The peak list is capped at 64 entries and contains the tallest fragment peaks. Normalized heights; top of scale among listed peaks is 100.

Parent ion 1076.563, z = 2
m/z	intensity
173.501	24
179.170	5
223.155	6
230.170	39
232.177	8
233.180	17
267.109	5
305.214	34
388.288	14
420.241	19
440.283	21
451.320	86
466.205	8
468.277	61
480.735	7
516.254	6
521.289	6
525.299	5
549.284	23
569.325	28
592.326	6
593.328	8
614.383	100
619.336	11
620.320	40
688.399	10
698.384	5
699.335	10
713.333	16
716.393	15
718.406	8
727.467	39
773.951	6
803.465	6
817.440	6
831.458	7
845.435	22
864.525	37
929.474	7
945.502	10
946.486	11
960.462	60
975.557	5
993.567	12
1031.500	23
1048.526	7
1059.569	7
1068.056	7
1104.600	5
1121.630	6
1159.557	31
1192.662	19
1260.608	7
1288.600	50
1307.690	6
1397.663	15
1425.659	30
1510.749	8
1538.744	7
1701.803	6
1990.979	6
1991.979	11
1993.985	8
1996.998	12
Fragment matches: 267.109: internal EH; 305.214: intact tag; 440.283: a1; 451.320: y1; 466.205: internal AQEH; 468.277: b1; 569.325: b2; 614.383: y2; 688.399: a3; 698.384: b3-18; 713.333: b9^2+; 716.393: b3; 727.467: y3; 817.440: a4; 845.435: b4; 864.525: y4; 960.462: b5; 975.557: y5-18; 993.567: y5; 1031.500: b6; 1068.056: p-17^2+; 1104.600: y6-17; 1121.630: y6; 1159.557: b7; 1192.662: y7; 1260.608: a8; 1288.600: b8; 1307.690: y8; 1397.663: a9; 1425.659: b9; 1510.749: a10; 1538.744: b10; 1701.803: b11
Assignment: [TMTpro]-YTFEDAQEHIYK[TMTpro], probability 99%
Calculated mass: 2151.1134 Da; Matched intensity: 69%; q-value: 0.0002; Precursor neutral mass: 2151.111 Da

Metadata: Sample origin: Rattus norvegicus. Conditions of this sample: material: whole brain. Cleavage enzyme: trypsin. Precursors were fragmented using HCD; instrument: Orbitrap Fusion.